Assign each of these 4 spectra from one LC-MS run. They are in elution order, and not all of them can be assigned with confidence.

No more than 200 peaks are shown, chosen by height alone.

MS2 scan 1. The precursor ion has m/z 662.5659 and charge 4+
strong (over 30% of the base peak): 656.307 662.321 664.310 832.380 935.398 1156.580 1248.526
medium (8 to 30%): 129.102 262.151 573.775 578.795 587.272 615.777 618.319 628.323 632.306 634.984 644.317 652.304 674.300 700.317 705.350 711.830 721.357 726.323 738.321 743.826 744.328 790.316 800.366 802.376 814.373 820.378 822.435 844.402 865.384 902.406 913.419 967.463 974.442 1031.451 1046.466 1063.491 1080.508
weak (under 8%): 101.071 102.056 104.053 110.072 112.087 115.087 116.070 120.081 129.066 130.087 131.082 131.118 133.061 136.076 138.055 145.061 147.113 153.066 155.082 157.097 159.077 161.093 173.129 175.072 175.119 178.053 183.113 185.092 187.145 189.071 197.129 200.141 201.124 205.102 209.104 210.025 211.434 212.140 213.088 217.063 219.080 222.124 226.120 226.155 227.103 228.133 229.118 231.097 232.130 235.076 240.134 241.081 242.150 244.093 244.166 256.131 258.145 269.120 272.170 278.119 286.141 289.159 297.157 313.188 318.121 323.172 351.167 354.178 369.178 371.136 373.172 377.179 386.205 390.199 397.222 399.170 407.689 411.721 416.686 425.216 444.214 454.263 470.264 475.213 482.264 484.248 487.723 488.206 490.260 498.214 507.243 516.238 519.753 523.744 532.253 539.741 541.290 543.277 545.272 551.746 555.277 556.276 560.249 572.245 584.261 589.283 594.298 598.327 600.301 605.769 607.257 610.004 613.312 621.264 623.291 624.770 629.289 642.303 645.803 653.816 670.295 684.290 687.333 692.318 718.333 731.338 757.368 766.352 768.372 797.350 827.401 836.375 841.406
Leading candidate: no peptide assigned

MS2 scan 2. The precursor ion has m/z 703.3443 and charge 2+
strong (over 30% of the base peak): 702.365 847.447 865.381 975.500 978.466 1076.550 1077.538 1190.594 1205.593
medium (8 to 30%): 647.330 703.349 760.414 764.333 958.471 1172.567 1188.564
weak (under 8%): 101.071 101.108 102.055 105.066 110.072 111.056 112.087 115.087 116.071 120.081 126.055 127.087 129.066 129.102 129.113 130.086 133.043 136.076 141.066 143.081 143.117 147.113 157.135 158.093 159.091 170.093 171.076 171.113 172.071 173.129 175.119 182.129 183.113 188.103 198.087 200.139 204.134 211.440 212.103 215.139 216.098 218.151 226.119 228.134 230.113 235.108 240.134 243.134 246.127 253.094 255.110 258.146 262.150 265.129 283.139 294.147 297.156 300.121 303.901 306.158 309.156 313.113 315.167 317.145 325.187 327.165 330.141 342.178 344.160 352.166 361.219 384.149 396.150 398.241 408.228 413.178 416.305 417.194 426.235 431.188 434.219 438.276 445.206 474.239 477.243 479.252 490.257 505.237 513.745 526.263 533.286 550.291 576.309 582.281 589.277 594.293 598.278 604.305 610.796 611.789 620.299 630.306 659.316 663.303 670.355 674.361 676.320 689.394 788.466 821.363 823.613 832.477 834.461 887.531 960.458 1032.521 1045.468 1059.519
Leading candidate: unknown
Seems to contain ions of: DSKLDKGQVHDVVLVGGSTR (3+), giving 175.119 y1, 477.243 y5, 576.309 y6, 689.394 y7, 788.466 y8, 887.531 y9

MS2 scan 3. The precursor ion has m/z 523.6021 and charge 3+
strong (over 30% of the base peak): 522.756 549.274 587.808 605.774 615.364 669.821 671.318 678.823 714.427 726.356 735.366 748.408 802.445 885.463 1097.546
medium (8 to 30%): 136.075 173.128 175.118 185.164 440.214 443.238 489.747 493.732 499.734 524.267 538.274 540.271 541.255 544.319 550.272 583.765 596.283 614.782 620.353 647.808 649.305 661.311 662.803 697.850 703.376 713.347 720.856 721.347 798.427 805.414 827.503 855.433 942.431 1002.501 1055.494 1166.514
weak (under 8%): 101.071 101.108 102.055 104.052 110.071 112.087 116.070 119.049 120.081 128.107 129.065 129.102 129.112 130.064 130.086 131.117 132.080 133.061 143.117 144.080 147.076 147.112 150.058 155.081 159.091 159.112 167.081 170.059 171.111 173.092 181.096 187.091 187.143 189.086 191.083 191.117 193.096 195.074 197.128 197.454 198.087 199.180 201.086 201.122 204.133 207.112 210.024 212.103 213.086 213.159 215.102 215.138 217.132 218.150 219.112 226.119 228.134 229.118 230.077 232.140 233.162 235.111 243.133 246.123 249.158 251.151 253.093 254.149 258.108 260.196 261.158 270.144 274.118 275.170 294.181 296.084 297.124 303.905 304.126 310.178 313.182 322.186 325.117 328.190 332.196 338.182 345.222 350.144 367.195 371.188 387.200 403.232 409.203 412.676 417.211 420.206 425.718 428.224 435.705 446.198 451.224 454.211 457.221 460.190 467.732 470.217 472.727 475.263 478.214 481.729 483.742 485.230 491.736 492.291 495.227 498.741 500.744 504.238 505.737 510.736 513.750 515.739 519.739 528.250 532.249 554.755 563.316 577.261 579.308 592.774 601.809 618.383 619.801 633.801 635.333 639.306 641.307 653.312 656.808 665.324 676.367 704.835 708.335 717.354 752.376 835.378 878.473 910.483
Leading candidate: no confident match

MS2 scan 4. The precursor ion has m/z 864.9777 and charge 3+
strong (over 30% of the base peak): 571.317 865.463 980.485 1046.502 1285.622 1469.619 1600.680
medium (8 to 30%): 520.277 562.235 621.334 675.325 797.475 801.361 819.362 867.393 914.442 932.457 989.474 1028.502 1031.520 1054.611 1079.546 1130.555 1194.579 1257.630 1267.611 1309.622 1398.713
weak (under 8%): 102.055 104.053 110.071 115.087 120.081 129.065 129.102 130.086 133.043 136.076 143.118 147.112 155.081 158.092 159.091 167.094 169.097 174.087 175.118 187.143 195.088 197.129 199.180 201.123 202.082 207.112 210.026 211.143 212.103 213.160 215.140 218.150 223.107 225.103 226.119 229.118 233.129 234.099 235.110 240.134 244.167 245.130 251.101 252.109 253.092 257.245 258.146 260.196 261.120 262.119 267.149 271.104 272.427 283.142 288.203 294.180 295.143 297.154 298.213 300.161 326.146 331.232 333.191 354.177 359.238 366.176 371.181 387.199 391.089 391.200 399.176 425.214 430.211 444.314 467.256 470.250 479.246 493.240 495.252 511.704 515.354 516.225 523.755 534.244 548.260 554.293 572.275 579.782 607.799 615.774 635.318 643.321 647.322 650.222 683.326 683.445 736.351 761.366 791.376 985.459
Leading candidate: no confident match

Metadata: The specimen is from Polytomella sp. SAG 198.80. Total cell proteins stacked in 12% SDS-PAGE, in-gel trypsin digestion; nanoLC-MS/MS on Ultimate 3000 RSLCnano with C18 column (80 min gradient) and Q Exactive HF; label-free MS1 quantification. Recorded for this sample: strain: SAG 198.80; material: cells; medium: HBP medium with butyrate (1 gC/L); time: exponential growth phase. The protease used was trypsin. The peptides were measured on Q Exactive HF.